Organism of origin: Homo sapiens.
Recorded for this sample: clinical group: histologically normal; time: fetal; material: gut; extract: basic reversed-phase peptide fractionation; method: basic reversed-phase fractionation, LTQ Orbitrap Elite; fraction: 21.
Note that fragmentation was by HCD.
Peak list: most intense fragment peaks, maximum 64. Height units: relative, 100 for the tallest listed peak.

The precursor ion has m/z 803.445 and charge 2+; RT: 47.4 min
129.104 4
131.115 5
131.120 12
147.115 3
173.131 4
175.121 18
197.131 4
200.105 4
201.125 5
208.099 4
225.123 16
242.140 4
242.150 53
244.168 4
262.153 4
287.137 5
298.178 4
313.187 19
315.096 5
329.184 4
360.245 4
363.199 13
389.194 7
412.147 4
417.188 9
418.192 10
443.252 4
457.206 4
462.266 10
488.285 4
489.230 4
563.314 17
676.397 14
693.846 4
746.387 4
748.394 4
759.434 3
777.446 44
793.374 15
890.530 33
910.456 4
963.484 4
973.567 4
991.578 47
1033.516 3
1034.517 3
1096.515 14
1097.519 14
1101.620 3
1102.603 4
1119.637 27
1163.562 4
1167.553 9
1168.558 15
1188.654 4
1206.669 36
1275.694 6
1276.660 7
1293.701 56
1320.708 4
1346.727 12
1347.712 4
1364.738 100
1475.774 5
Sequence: LQASSQTLTLTVTSR
Reliability: confident
Also possible: none found
Mods: none | Elemental formula: C67H120N20O25 | Calculated monoisotopic mass: 1604.8733 Da | Bonds covered: 13 of 14 | Protein match: Calcium-activated chloride channel regulator 1 (CLCA1, A8K7I4) | Position in protein: 568-582 | Measured neutral mass: 1604.875 Da
Fragment matches: y13 1364.738, y12 1293.701, b2 242.150, y9 991.578, y7 777.446, y11 1206.669, y8 890.530, y10 1119.637, b3 313.187, y1 175.121, y5 563.314, b2-NH3 225.123, y6 676.397, y3 363.199, y13-H2O 1346.727, y4 462.266, y12-H2O 1275.694, internal TV 201.125, y14-NH3 1475.774, internal QAS 287.137, y9-H2O 973.567, y2 262.153, y10-NH3 1102.603, y11-H2O 1188.654, y13-NH3 1347.712, y10-H2O 1101.620, y7-H2O 759.434